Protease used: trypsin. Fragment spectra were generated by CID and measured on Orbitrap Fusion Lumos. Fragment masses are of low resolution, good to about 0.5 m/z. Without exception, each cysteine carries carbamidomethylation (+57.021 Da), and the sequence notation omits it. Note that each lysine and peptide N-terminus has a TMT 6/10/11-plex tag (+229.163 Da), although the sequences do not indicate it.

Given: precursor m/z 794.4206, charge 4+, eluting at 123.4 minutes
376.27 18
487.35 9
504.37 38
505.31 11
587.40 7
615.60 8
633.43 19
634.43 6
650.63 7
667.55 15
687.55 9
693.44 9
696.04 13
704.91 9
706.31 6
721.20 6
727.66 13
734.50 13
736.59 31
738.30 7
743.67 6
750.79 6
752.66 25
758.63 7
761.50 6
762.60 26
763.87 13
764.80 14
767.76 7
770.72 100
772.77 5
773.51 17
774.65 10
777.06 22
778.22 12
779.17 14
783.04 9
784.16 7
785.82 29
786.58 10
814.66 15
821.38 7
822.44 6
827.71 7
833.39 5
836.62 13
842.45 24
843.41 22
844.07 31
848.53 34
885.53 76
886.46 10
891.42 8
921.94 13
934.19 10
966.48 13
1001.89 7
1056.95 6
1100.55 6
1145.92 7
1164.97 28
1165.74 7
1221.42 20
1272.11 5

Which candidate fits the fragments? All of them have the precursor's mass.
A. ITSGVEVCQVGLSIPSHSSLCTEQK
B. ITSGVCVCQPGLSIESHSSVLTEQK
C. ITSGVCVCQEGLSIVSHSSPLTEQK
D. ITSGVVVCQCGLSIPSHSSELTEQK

D: ITSGVVVCQCGLSIPSHSSELTEQK.

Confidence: 99%
Explained peaks:
- y1, 376.27
- y2-NH3, 487.35
- y2, 504.37
- y2+i, 505.31
- y3, 633.43
- y3+i, 634.43
- b10^2, 667.55
- b5, 687.55
- b11^2, 696.04
- y4, 734.50
- y11^2, 736.59
- b12^2, 752.66
- y13^2, 836.62
- b7, 885.53
- b7+i, 886.46
- y15^2, 921.94
- b19^2, 1100.55
- b20^2, 1164.97
- b21^2, 1221.42